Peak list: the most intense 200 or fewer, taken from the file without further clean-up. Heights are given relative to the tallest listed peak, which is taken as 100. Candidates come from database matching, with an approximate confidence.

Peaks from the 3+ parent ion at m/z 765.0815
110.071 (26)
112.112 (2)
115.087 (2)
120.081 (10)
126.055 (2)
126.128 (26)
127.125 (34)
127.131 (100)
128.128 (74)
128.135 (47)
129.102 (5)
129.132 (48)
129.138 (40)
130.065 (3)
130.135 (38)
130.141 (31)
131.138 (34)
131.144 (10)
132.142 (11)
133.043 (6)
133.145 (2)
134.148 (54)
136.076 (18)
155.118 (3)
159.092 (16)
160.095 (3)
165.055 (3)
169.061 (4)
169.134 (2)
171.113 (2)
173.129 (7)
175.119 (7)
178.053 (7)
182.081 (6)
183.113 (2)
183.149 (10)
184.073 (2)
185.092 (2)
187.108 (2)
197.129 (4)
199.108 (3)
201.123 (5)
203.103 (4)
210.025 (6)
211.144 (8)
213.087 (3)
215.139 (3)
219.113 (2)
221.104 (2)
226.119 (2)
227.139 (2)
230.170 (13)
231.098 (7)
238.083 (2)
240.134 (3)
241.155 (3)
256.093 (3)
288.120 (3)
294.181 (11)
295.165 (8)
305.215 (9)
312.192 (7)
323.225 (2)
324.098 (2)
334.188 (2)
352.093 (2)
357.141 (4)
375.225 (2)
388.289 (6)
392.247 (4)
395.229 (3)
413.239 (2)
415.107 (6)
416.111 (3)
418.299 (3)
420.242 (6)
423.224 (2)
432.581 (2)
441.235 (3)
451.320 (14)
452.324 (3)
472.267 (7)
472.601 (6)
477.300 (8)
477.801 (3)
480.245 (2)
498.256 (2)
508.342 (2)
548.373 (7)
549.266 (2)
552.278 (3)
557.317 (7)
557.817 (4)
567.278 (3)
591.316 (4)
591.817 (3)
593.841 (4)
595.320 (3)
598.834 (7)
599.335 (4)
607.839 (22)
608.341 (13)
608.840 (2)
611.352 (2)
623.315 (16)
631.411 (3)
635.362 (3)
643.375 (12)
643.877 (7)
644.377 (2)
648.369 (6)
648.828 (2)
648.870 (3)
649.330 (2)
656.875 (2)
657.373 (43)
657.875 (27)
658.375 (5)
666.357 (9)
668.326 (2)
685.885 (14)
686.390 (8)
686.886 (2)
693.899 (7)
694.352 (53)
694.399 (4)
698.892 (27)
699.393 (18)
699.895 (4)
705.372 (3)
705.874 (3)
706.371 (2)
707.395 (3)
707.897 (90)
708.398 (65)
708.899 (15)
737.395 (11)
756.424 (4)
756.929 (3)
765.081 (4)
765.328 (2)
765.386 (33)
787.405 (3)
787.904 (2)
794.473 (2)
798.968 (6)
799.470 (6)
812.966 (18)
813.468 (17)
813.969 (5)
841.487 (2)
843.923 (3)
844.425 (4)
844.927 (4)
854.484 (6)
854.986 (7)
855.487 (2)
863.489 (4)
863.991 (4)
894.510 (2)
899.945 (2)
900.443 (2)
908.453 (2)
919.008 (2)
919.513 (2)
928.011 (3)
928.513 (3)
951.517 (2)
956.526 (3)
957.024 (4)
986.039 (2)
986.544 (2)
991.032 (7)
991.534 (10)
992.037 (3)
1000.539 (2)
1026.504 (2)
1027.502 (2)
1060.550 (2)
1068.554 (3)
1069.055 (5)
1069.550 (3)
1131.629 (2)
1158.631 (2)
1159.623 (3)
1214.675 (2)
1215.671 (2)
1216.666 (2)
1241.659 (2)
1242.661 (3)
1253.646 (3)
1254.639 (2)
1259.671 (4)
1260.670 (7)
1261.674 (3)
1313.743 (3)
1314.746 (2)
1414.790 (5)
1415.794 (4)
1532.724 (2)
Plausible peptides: {"(tmtpro)-DTK(tmtpro)C(cam)TVTPLTEGSLY": "99%"}
PTMs: a TMTpro tag on the N-terminus, a TMTpro tag on K3 and carbamidomethylation on C4 | Calculated mass: 2292.2168 Da | Precursor mass error: +2.5 ppm | Intensity explained: 68% | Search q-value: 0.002 | From protein: Titin (Ttn, A2ASS6) | Protein positions: 15928-15942 | Organism: Mus musculus | Order not fixed by the main ion series: T2-K3
Labelled peaks: 126.128 tag reporter, 127.125 tag reporter, 127.131 tag reporter, 128.128 tag reporter, 128.135 tag reporter, 129.132 tag reporter, 129.138 tag reporter, 130.135 tag reporter, 130.141 tag reporter, 131.138 tag reporter, 131.144 tag reporter, 132.142 tag reporter, 133.043 imm(C(cam)), 133.145 tag reporter, 134.148 tag reporter, 136.076 imm(Y), 171.113 int(TP-CO), 173.129 int(TV-CO), 182.081 y1, 183.113 int(TV-H2O), 183.149 int(PL-CO), 197.129 int(LT-H2O), 199.108 int(TP), 201.123 int(TV), 203.103 int(TE-CO), 211.144 int(PL), 213.087 int(TE-H2O), 215.139 int(LT), 231.098 int(TE), 288.120 int(TEG), 294.181 int(TPL-H2O), 295.165 y2, 305.215 tag ion, 312.192 int(TPL), 392.247 a1, 413.239 int(TPLT), 420.242 b1, 441.235 int(PLTE), 477.300 b3^2, 477.801 b3^2 M+1, 498.256 int(PLTEG), 557.317 b4^2, 557.817 b4^2 M+1, 598.834 b5-H2O^2, 599.335 b5-H2O^2 M+1, 607.839 b5^2, 608.341 b5^2 M+1, 608.840 b5^2 M+2, 648.369 b6-H2O^2, 648.870 b6-H2O^2 M+1, 657.373 b6^2, 657.875 b6^2 M+1, 658.375 b6^2 M+2, 698.892 b7-H2O^2, 699.393 b7-H2O^2 M+1, 699.895 b7-H2O^2 M+2, 707.897 b7^2, 708.398 b7^2 M+1, 708.899 b7^2 M+2, 756.424 b8^2, 756.929 b8^2 M+1, 765.081 precursor^3, 812.966 b9^2, 813.468 b9^2 M+1, 813.969 b9^2 M+2, 854.484 b10-H2O^2, 854.986 b10-H2O^2 M+1, 855.487 b10-H2O^2 M+2, 863.489 b10^2, 863.991 b10^2 M+1, 919.008 b11-H2O^2, 919.513 b11-H2O^2 M+1, 928.011 b11^2, 928.513 b11^2 M+1, 956.526 b12^2, 957.024 b12^2 M+1, 991.032 b13-H2O^2, 991.534 b13-NH3^2, 992.037 b13-NH3^2 M+1, 1214.675 b5, 1215.671 b5 M+1, 1216.666 b5 M+2, 1313.743 b6, 1314.746 b6 M+1, 1414.790 b7, 1415.794 b7 M+1

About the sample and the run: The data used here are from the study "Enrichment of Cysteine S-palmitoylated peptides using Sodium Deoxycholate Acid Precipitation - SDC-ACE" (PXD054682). The study's record names Acyrthosiphon pisum and Mus musculus. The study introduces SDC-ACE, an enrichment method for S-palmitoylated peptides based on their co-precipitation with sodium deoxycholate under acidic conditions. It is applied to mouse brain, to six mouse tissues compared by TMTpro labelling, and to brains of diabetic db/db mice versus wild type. Sample conditions: material: tissue membrane protein fraction (pooled TMT mix of six tissues); tmt channels: kidney, heart, brain, liver, brown adipose tissue, white adipose tissue (2 replicates each), tissue mixture; extract: SDC-ACE enriched de-palmitoylated peptides; method: TMTpro labelling, high pH RP fractionation, Orbitrap Exploris 480, HCD; fraction: high pH fraction 05. Protease for the digest: trypsin. The method of fragmentation was HCD.